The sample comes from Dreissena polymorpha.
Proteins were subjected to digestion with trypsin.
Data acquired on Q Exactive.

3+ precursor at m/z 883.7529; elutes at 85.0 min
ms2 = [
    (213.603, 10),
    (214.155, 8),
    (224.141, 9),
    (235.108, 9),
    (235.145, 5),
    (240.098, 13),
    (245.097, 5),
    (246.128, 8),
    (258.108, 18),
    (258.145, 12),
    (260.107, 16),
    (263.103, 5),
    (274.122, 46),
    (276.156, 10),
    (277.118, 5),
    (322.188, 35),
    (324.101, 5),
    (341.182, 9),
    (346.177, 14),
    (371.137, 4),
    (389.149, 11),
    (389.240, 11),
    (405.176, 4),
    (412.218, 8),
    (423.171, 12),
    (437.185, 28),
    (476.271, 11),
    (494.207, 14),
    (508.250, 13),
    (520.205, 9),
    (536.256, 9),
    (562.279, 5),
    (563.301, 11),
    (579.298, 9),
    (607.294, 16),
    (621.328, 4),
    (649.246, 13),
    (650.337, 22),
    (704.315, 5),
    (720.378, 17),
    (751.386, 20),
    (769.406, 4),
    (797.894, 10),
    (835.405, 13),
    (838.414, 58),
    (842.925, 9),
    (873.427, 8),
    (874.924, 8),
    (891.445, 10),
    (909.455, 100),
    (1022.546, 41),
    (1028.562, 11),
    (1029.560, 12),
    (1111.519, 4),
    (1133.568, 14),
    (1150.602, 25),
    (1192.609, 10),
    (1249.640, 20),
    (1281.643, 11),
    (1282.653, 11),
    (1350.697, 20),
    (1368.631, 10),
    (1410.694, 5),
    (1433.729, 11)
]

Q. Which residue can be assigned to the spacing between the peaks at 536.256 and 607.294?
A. The observed gap, 71.038, agrees with the residue mass of alanine (A), 71.037.

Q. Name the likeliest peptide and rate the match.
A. {"LC(+57.02)YVALDFEQEMQIASTSSSLEK": "99%"}

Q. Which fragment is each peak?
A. y9 (909.455), y8 (838.414), b2 (274.122), y10 (1022.546), b3 (437.185), y11 (1150.602), y6 (650.337), y7 (751.386), internal EQ (258.108), b6 (720.378), b5 (607.294), internal MQ (260.107), y11-NH3 (1133.568), internal C(+57.02)YVA (494.207), internal EQ-H2O (240.098), b7 (835.405), y2-H2O (258.145), internal C(+57.02)YV (423.171), y4 (476.271), y5 (563.301), y3 (389.240), y12 13C (1282.653), y12 (1281.643), internal QEM (389.149), y2 (276.156), y9-H2O (891.445), b11 (1368.631), b4 (536.256), a5 (579.298), internal DF-CO (235.108), internal DFEQ (520.205), a2 (246.128), internal FE (277.118), internal DF (263.103), y13 (1410.694), internal C(+57.02)Y (324.101), internal QEM-H2O (371.137), internal FEQ (405.176), b9 (1111.519)

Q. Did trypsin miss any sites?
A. No missed cleavages.

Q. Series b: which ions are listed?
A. b2, b3, b4, b5, b6, b7, b9 and b11.